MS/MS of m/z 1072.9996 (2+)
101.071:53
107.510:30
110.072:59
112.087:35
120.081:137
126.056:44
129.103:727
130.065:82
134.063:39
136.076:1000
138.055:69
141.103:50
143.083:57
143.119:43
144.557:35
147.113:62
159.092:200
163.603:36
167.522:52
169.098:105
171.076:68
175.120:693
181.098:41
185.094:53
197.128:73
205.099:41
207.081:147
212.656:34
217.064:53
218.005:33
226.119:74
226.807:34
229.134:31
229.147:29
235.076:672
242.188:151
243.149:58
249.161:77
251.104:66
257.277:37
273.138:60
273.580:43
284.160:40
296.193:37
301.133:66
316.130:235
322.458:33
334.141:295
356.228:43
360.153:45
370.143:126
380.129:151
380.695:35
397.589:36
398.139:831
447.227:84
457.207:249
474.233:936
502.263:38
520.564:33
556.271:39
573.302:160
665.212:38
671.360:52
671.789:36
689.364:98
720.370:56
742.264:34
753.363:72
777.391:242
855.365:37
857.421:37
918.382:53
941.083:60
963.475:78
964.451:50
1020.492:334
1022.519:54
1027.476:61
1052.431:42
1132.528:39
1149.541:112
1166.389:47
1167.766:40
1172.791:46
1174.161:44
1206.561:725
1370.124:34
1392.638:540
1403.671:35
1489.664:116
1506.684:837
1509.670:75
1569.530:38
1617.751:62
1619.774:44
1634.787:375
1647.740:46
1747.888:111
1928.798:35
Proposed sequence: M[+15.9949]SYLKNWGEGWGFVPSDR
How sure: 99%
Calculated monoisotopic mass: 2143.9786 Da
Cleavages seen: 14 of 17
Measured neutral mass: 2143.985 Da
Identified fragments:
ion	m/z
immonium R-17	112.087
immonium F	120.081
immonium Y	136.076
immonium W	159.092
b2-64	171.076
y1	175.120
PS internal	185.094
VP internal	197.128
GF internal	205.099
a2	207.081
b2-18	217.064
b2	235.076
LK internal	242.188
KN internal	243.149
SY internal	251.104
NW-28 internal	273.138
VPS internal	284.160
NW internal	301.133
b3-64	334.141
LKN internal	356.228
y3-17	360.153
a3	370.143
b3-18	380.129
b3	398.139
b4-64	447.227
y4-17	457.207
y4	474.233
y5-17	556.271
y5	573.302
b6-64	689.364
y6	720.370
b6	753.363
y7	777.391
y8	963.475
y9	1020.492
y10	1149.541
y11	1206.561
y12	1392.638
y13-17	1489.664
y13	1506.684
y14-17	1617.751
y14	1634.787

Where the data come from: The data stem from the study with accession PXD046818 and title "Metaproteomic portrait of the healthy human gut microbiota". Sample conditions: organism: human gut metagenome; material: feces; clinical group: healthy. Proteins were cut into peptides with trypsin. Instrument = orbitrap; fragmentation = HCD.